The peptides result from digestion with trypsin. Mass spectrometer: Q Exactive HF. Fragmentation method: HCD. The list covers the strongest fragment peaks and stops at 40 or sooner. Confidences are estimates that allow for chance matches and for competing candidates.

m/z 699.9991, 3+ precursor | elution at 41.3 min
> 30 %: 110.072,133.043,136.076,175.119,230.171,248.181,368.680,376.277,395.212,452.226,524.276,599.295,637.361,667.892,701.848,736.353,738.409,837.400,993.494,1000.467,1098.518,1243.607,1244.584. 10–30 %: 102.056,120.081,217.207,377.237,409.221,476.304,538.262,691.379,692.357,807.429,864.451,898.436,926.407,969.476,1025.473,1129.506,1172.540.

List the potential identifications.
{"[TMT6plex]-MYITC[Carbamidomethyl]AEYTHFYGGR": "high, 99%"}

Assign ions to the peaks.
  102.056 imm. E
  110.072 imm. H
  120.081 imm. F
  133.043 imm. C(cam)
  136.076 imm. Y
  175.119 y1
  230.171 whole tag
  368.680 y6²⁺
  452.226 y4
  524.276 b2
  599.295 y5
  637.361 b3
  736.353 y6
  738.409 b4
  837.400 y7
  898.436 b5
  969.476 b6
  1000.467 y8
  1098.518 b7
  1129.506 y9

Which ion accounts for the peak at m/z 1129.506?
It is y9 at m/z 1129.506: the last 9 residues (EYTHFYGGR), charge 1+.